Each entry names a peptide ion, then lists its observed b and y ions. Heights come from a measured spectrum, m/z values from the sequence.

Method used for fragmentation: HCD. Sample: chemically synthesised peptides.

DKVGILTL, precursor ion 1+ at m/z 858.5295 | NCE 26
233.150 ... 70 = y(2) | 244.129 ... 110 = b(2) | 343.198 ... 170 = b(3)
346.234 ... 60 = y(3) | 400.219 ... 110 = b(4) | 459.318 ... 10 = y(4)
513.303 ... 840 = b(5) | 516.339 ... 80 = y(5) | 615.408 ... 160 = y(6)
626.387 ... 1000 = b(6) | 727.435 ... 590 = b(7) | 743.503 ... 120 = y(7)

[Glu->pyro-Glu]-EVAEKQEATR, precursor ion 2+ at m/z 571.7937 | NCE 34
175.119 ... 220 = y(1) | 211.108 ... 50 = b(2) | 276.167 ... 120 = y(2)
282.145 ... 220 = b(3) | 347.204 ... 350 = y(3) | 366.704 ... 450 = y(6)^2
411.187 ... 50 = b(4) | 431.225 ... 140 = y(7)^2 | 466.743 ... 340 = y(8)^2
476.246 ... 580 = y(4) | 516.278 ... 20 = y(9)^2 | 539.282 ... 30 = b(5)
604.305 ... 1000 = y(5) | 667.341 ... 70 = b(6) | 732.400 ... 430 = y(6)
796.384 ... 40 = b(7) | 861.442 ... 130 = y(7) | 867.421 ... 10 = b(8)
932.480 ... 80 = y(8)

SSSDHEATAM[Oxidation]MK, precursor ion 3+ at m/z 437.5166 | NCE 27
147.113 ... 130 = y(1) | 175.071 ... 350 = b(2) | 278.153 ... 120 = y(2)
322.120 ... 100 = b(6)^2 | 425.189 ... 110 = y(3) | 467.710 ... 500 = y(8)^2
496.226 ... 160 = y(4) | 514.189 ... 20 = b(5) | 525.223 ... 150 = y(9)^2
568.739 ... 1000 = y(10)^2 | 597.273 ... 220 = y(5) | 612.255 ... 790 = y(11)^2
643.232 ... 20 = b(6) | 668.311 ... 320 = y(6) | 714.269 ... 30 = b(7)
797.353 ... 250 = y(7)

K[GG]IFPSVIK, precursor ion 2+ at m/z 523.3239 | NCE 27
147.113 ... 190 = y(1) | 260.197 ... 130 = y(2) | 356.229 ... 230 = b(2)
359.265 ... 20 = y(3) | 446.297 ... 30 = y(4) | 503.298 ... 210 = b(3)
543.350 ... 460 = y(5) | 687.382 ... 30 = b(5) | 690.419 ... 1000 = y(6)
786.451 ... 200 = b(6) | 803.503 ... 140 = y(7) | 899.535 ... 130 = b(7)

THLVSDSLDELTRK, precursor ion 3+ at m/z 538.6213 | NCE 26
147.113 ... 33 = y(1) | 239.114 ... 508 = b(2) | 259.176 ... 33 = y(4)^2
323.698 ... 66 = y(5)^2 | 352.198 ... 180 = b(3) | 381.211 ... 115 = y(6)^2
404.262 ... 115 = y(3) | 437.753 ... 66 = y(7)^2 | 451.266 ... 49 = b(4)
481.269 ... 49 = y(8)^2 | 484.738 ... 16 = b(9)^2 | 517.346 ... 98 = y(4)
538.298 ... 410 = b(5) | 538.783 ... 246 = y(9)^2 | 582.299 ... 197 = y(10)^2
631.833 ... 377 = y(11)^2 | 646.388 ... 148 = y(5) | 653.325 ... 98 = b(6)
688.375 ... 1000 = y(12)^2 | 740.357 ... 213 = b(7) | 761.415 ... 312 = y(6)
874.499 ... 16 = y(7) | 961.531 ... 49 = y(8) | 968.468 ... 49 = b(9)
1097.511 ... 16 = b(10) | 1163.590 ... 66 = y(10)

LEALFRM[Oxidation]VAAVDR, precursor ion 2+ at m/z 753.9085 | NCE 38
175.119 ... 1000 = y(1) | 243.134 ... 400 = b(2) | 290.146 ... 60 = y(2)
314.171 ... 410 = b(3) | 389.214 ... 40 = y(3) | 427.255 ... 50 = b(4)
460.251 ... 70 = y(4) | 531.289 ... 120 = y(5) | 630.357 ... 130 = y(6)
632.845 ... 40 = y(11)^2 | 730.425 ... 90 = b(6) | 777.392 ... 10 = y(7)
1118.603 ... 20 = b(10)

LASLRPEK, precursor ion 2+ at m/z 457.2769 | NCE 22
185.128 ... 428 = b(2) | 365.216 ... 286 = y(6)^2 | 400.735 ... 286 = y(7)^2
729.425 ... 1000 = y(6) | 800.462 ... 286 = y(7)

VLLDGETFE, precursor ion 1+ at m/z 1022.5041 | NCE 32
148.060 ... 60 = y(1) | 213.160 ... 1000 = b(2) | 295.129 ... 420 = y(2)
326.244 ... 130 = b(3) | 396.177 ... 240 = y(3) | 441.271 ... 250 = b(4)
498.292 ... 60 = b(5) | 728.383 ... 120 = b(7) | 810.352 ... 110 = y(7)
875.451 ... 50 = b(8)

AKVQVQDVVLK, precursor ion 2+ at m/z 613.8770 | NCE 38
147.113 ... 610 = y(1) | 200.139 ... 1000 = b(2) | 260.197 ... 640 = y(2)
299.208 ... 450 = b(3) | 359.265 ... 300 = y(3) | 385.214 ... 50 = b(7)^2
427.266 ... 130 = b(4) | 458.334 ... 260 = y(4) | 526.335 ... 110 = b(5)
573.361 ... 220 = y(5) | 578.358 ... 90 = y(10)^2 | 654.393 ... 100 = b(6)
701.419 ... 240 = y(6) | 769.420 ... 330 = b(7) | 800.488 ... 420 = y(7)
868.489 ... 230 = b(8) | 928.546 ... 340 = y(8) | 967.557 ... 110 = b(9)
1027.615 ... 400 = y(9)

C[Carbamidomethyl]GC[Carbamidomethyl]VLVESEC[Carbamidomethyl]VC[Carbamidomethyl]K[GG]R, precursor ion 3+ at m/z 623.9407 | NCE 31
175.119 ... 500 = y(1) | 218.059 ... 240 = b(2) | 378.090 ... 360 = b(3)
417.257 ... 150 = y(2) | 418.697 ... 150 = y(5)^2 | 477.158 ... 480 = b(4)
483.218 ... 130 = y(6)^2 | 526.734 ... 150 = y(7)^2 | 577.287 ... 1000 = y(3)
590.242 ... 550 = b(5) | 591.255 ... 230 = y(8)^2 | 640.790 ... 90 = y(9)^2
676.356 ... 490 = y(4) | 689.311 ... 340 = b(6) | 818.354 ... 130 = b(7)
836.387 ... 970 = y(5) | 965.429 ... 340 = y(6) | 1052.461 ... 560 = y(7)
1181.504 ... 310 = y(8)

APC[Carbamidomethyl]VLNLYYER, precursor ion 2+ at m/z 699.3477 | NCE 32
169.097 ... 210 = b(2) | 175.119 ... 180 = y(1) | 304.162 ... 60 = y(2)
329.128 ... 490 = b(3) | 428.196 ... 190 = b(4) | 467.225 ... 180 = y(3)
541.280 ... 50 = b(5) | 615.303 ... 20 = y(9)^2 | 630.288 ... 380 = y(4)
655.323 ... 40 = b(6) | 663.829 ... 500 = y(10)^2 | 743.372 ... 240 = y(5)
768.407 ... 20 = b(7) | 857.415 ... 700 = y(6) | 970.499 ... 1000 = y(7)
1069.568 ... 540 = y(8) | 1229.598 ... 560 = y(9) | 1326.651 ... 30 = y(10)

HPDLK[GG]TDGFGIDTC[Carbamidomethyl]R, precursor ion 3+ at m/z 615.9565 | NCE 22
175.119 ... 80 = y(1) | 235.119 ... 90 = b(2) | 353.188 ... 90 = b(5)^2
403.711 ... 60 = b(6)^2 | 434.703 ... 120 = y(7)^2 | 436.197 ... 160 = y(3)
461.225 ... 280 = b(7)^2 | 463.230 ... 80 = b(4) | 489.736 ... 120 = b(8)^2
551.224 ... 670 = y(4) | 563.270 ... 460 = b(9)^2 | 571.251 ... 60 = y(10)^2
591.781 ... 280 = b(10)^2 | 648.323 ... 300 = b(11)^2 | 664.308 ... 300 = y(5)
705.368 ... 140 = b(5) | 705.836 ... 110 = b(12)^2 | 721.330 ... 1000 = y(6)
806.375 ... 130 = y(13)^2 | 836.375 ... 100 = b(14)^2 | 854.902 ... 550 = y(14)^2
868.398 ... 120 = y(7) | 921.442 ... 150 = b(7) | 925.420 ... 270 = y(8)
1040.447 ... 100 = y(9)

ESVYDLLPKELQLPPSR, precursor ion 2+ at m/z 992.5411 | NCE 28
456.257 ... 350 = y(4) | 582.840 ... 100 = y(10)^2 | 594.241 ... 50 = b(5)
695.924 ... 100 = y(12)^2 | 707.325 ... 150 = b(6) | 810.483 ... 50 = y(7)
820.409 ... 100 = b(7) | 834.970 ... 100 = y(14)^2 | 939.526 ... 50 = y(8)
1164.674 ... 1000 = y(10) | 1277.758 ... 150 = y(11) | 1390.842 ... 50 = y(12)

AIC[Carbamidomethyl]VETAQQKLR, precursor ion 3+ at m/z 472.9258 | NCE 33
175.119 ... 230 = y(1) | 185.128 ... 320 = b(2) | 288.203 ... 200 = y(2)
336.711 ... 40 = y(5)^2 | 345.159 ... 140 = b(3) | 372.230 ... 150 = y(6)^2
416.298 ... 220 = y(3) | 422.754 ... 380 = y(7)^2 | 487.275 ... 590 = y(8)^2
536.809 ... 480 = y(9)^2 | 544.357 ... 350 = y(4) | 616.824 ... 890 = y(10)^2
672.415 ... 390 = y(5) | 743.452 ... 460 = y(6) | 844.500 ... 740 = y(7)
973.543 ... 1000 = y(8) | 1072.611 ... 60 = y(9)